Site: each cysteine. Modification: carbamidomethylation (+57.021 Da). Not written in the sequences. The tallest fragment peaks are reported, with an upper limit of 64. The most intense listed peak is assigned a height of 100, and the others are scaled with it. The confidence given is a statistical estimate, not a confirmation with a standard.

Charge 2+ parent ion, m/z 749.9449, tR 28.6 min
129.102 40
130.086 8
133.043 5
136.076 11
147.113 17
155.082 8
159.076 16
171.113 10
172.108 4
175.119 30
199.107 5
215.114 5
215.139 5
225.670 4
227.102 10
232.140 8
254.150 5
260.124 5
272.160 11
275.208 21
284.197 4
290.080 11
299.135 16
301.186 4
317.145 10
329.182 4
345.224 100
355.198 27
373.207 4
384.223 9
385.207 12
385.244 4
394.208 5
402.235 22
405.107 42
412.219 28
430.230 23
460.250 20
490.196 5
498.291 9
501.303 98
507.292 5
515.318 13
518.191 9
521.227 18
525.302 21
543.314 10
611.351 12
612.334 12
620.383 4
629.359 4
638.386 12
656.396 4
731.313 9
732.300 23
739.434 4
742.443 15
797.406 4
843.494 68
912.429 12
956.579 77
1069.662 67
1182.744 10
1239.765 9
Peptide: TGTGLLLTLQPEKK - 0.99
Calculated monoisotopic mass: 1497.8766 Da | Precursor mass error: -0.9 ppm | Share of listed intensity explained: 66% | Backbone bonds with an ion: 11 of 13 | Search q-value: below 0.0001 | Protein: Lysosomal acid glucosylceramidase (Gba1, P17439) | Position in protein: 80-93 | Species: Mus musculus
Annotated peaks: y1-H2O at 129.102, y1-NH3 at 130.086, y1 at 147.113, b2 at 159.076, int GL at 171.113, int PE-CO at 199.107, int LT at 215.139, int PE at 227.102, int TGL-H2O at 254.150, b3 at 260.124, int TGL at 272.160, y2 at 275.208, int GLL at 284.197, b4-H2O at 299.135, b4 at 317.145, int GTGL at 329.182, int PEK at 355.198, int TGLL at 385.244, a5 at 402.235, b5-H2O at 412.219, b5 at 430.230, y4 at 501.303, a6 at 515.318, b6-H2O at 525.302, b6 at 543.314, y5-H2O at 611.351, y5-NH3 at 612.334, y11++ at 620.383, y5 at 629.359, b7-H2O at 638.386, b7 at 656.396, b8-H2O at 739.434, y6 at 742.443, y7 at 843.494, y8 at 956.579, y9 at 1069.662, y10 at 1182.744, y11 at 1239.765

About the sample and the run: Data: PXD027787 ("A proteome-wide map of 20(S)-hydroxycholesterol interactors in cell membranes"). Sample organism: Mus musculus. Experimental condition: strain: NIH3T3; material: cell lysate; extract: biotinylated 20(S)-hydroxycholesterol probe pulldown. Proteins were cut into peptides with trypsin. Peptides were fragmented with HCD.